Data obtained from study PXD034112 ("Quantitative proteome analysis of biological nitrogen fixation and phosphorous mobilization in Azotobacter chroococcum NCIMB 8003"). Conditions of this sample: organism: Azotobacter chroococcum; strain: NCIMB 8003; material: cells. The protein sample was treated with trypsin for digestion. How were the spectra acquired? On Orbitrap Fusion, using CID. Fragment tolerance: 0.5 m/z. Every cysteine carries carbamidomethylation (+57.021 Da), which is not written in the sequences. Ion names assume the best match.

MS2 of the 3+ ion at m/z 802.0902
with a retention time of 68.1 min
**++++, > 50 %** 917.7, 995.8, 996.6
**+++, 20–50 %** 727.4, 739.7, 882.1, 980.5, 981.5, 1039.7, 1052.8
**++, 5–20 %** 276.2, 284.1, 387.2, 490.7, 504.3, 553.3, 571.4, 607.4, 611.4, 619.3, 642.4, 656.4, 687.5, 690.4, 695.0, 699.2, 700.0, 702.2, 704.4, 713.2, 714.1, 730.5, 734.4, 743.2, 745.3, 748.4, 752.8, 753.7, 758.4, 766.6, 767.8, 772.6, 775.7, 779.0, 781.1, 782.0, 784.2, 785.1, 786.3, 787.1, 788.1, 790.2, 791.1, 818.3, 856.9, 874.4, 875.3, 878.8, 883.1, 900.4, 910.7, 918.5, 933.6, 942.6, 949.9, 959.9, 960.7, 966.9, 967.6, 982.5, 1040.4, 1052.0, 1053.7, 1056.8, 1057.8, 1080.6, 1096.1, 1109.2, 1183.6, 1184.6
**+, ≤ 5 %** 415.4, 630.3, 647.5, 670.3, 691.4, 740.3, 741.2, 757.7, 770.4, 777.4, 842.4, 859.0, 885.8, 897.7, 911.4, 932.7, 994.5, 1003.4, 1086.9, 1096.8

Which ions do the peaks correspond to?
y5 = 607.4, y8 +PFE = 980.5, y8++ = 490.7, y10++ +KI = 611.4, y13++ +NGI = 753.7, y15++ +QE = 882.1, y16++ +A = 917.7, y18++ +GV = 995.8, y19++ +L = 1052.0, y20+++ +L = 739.7, b4 = 415.4, b6 +GV = 571.4, b7 +A = 642.4, b8 +Q = 770.4, b12 = 1183.6, b13++ +K = 656.4, b14++ +I = 713.2, b3-H2O = 284.1, b6-H2O = 553.3, y8 M+1 = 981.5, b12 M+1 = 1184.6

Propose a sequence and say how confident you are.
STLLGVAQENGIKIPFECQDGK (0.99)

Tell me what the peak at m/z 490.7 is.
It is y8++ at m/z 490.7: the last 8 residues (PFECQDGK), charge 2+.

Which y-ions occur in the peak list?
y5, y8, y10, y13, y15, y16, y18, y19 and y20.

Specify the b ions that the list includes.
b4, b6, b7, b8, b12, b13 and b14.

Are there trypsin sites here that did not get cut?
Missed sites: 1, after K13.